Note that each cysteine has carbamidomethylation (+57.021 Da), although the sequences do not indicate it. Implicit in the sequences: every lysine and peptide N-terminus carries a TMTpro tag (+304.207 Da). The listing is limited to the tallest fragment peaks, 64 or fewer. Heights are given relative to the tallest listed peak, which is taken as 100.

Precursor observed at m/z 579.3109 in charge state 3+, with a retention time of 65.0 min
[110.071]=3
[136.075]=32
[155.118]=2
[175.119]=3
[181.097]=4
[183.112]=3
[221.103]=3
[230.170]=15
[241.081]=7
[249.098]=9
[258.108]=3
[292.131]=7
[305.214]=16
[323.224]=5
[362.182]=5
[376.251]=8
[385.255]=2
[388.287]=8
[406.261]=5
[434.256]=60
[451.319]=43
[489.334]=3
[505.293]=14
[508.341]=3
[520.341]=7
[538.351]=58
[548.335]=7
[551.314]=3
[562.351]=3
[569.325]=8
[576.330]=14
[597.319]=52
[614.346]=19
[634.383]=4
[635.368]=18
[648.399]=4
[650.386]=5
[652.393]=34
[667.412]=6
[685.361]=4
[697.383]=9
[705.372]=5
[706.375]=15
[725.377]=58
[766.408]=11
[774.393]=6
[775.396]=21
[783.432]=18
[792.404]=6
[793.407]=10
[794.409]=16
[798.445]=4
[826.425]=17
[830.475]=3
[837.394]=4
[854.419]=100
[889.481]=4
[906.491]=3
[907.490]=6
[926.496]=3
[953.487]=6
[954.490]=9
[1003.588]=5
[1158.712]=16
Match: EYQEVMNSK
ID confidence: firm
Precursor mass error: +0.1 ppm
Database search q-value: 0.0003
Neutral mass: 1734.911 Da
Stretches of unproven order: none
Ions assigned:
[110.071]=3 "?"
[136.075]=32 "Imm-Y"
[155.118]=2 "?"
[175.119]=3 "?"
[181.097]=4 "?"
[183.112]=3 "?"
[221.103]=3 "?"
[230.170]=15 "?"
[241.081]=7 "?"
[249.098]=9 "?"
[258.108]=3 "int(QE)"
[292.131]=7 "int(YQ)"
[305.214]=16 "intact tag"
[323.224]=5 "?"
[362.182]=5 "?"
[376.251]=8 "?"
[385.255]=2 "?"
[388.287]=8 "?"
[406.261]=5 "a1"
[434.256]=60 "b1"
[451.319]=43 "y1"
[489.334]=3 "?"
[505.293]=14 "?"
[508.341]=3 "?"
[520.341]=7 "y2-H2O"
[538.351]=58 "y2"
[548.335]=7 "?"
[551.314]=3 "?"
[562.351]=3 "?"
[569.325]=8 "a2"
[576.330]=14 "?"
[597.319]=52 "b2"
[614.346]=19 "?"
[634.383]=4 "y3-H2O"
[635.368]=18 "y3-NH3"
[648.399]=4 "?"
[650.386]=5 "?"
[652.393]=34 "y3"
[667.412]=6 "?"
[685.361]=4 "?"
[697.383]=9 "a3"
[705.372]=5 "?"
[706.375]=15 "?"
[725.377]=58 "b3"
[766.408]=11 "y4-NH3"
[774.393]=6 "?"
[775.396]=21 "?"
[783.432]=18 "y4"
[792.404]=6 "?"
[793.407]=10 "?"
[794.409]=16 "?"
[798.445]=4 "?"
[826.425]=17 "a4"
[830.475]=3 "?"
[837.394]=4 "b4-NH3"
[854.419]=100 "b4"
[889.481]=4 "?"
[906.491]=3 "?"
[907.490]=6 "?"
[926.496]=3 "?"
[953.487]=6 "b5"
[954.490]=9 "?"
[1003.588]=5 "?"
[1158.712]=16 "?"

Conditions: organism=Mus musculus. Sample details: material: chondrocytes; extract: total protein (unenriched); fraction: 11. The protease used was trypsin. Acquired on Orbitrap Fusion Lumos.